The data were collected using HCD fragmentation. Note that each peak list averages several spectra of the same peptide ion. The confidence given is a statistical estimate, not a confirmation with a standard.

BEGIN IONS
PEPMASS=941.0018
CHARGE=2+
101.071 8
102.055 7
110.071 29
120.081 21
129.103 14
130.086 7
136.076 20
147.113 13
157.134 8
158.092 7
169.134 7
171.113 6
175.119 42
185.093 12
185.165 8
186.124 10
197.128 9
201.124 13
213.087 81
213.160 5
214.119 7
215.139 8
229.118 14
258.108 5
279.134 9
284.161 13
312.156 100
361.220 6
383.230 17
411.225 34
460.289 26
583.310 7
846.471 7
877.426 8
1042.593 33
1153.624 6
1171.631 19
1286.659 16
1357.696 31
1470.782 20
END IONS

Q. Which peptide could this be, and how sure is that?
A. PDVVIADEPVSALDVSVR
Chance of being right: 99%

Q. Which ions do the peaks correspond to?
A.
- 102.055: imm E
- 158.092: y1-NH3+
- 169.134: int(PV-CO)
- 175.119: y1+
- 185.093: a2+
- 185.165: int(VI-CO)
- 197.128: int(PV)
- 201.124: int(LD-CO)
- 213.087: b2+
- 213.160: int(VI)
- 229.118: int(LD)
- 284.161: a3+
- 312.156: b3+
- 361.220: y3+
- 383.230: a4+
- 411.225: b4+
- 460.289: y4+
- 583.310: int(PVSALD)
- 846.471: y8+
- 1042.593: y10+
- 1153.624: y11-H2O+
- 1171.631: y11+
- 1286.659: y12+
- 1357.696: y13+
- 1470.782: y14+

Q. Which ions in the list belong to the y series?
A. y1, y3, y4, y8, y10, y11, y12, y13 and y14.

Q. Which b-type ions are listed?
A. b2, b3 and b4.

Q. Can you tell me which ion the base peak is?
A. m/z: 312.156 | Ion: b3+ | Description: the first 3 residues (PDV), charge 1+

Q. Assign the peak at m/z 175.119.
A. m/z: 175.119 | Ion: y1+ | Description: the last residue (R), charge 1+